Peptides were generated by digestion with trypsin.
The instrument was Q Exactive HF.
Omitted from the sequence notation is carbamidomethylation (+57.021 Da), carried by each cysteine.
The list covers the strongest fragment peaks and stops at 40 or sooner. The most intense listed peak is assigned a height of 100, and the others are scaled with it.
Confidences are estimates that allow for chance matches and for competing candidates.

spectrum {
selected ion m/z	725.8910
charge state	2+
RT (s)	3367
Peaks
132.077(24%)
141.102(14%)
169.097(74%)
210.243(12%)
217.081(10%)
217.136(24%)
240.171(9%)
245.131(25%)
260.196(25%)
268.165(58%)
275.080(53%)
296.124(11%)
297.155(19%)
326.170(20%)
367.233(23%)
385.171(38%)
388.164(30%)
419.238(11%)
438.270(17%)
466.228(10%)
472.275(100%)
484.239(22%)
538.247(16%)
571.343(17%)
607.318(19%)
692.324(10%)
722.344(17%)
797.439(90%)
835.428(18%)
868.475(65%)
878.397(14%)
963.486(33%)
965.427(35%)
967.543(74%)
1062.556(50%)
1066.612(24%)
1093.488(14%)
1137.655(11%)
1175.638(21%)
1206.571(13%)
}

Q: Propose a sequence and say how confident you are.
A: DTPAVVAPEVPDIK - confident

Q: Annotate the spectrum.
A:
y2	260.196
y4	472.275
y5	571.343
y7	797.439
y8	868.475
y9	967.543
y10	1066.612
y11	1137.655
b2	217.081
b4	385.171
b5	484.239
b3-H2O	296.124
b5-H2O	466.228
int. PA-CO	141.102
int. PA	169.097
int. PAV	268.165
int. PEV	326.170
int. PAVV	367.233
int. PAVVA	438.270
int. PEVPD	538.247

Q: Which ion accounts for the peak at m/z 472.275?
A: At m/z 472.275 the ion is y4, which denotes the last 4 residues (PDIK), charge 1+.

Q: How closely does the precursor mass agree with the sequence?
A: Calculated m/z 725.8930 implies an error of -2.8 ppm.